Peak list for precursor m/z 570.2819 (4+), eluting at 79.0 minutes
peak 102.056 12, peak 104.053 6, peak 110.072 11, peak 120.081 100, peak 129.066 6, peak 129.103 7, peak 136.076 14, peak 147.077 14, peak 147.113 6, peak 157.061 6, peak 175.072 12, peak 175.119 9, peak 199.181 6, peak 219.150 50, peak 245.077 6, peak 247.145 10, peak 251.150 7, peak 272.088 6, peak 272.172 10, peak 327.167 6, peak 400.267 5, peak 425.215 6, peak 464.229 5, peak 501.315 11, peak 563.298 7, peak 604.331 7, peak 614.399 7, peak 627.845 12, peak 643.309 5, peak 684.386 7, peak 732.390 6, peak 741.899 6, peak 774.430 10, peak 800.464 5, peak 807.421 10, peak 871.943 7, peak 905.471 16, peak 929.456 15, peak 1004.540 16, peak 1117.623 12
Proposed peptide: FVSSDEMDLHLVMC(+57.02)LTKPR
Estimated confidence: 0.99
Modified residues: carbamidomethylation on C14
Elemental formula: C98H160N26O30S3
Mass error: +1.3 ppm
Explained intensity: 81%
Bonds covered: 16 of 18
Species: Homo sapiens
Order taken from the database: F1-V2
Fragment assignments:
175.12  y1
272.17  y2
400.27  y3
501.32  y4
614.40  y5
774.43  y6
905.47  y7
1004.54  y8
1117.62  y9
627.85  y10^2
684.39  y11^2
741.90  y12^2
807.42  y13^2
871.94  y14^2
929.46  y15^2
247.15  b2
219.15  a2
147.08  internal SS-CO
157.06  internal SS-H2O
175.07  internal SS
245.08  internal DE
251.15  internal LH
102.06  Imm-E
104.05  Imm-M
110.07  Imm-H
120.08  Imm-F

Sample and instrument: The sample was prepared from Homo sapiens. Sample details: material: kidney tissue; method: LC-MS/MS, Q Exactive HF. Digestion enzyme: trypsin. Ion dissociation was performed by HCD.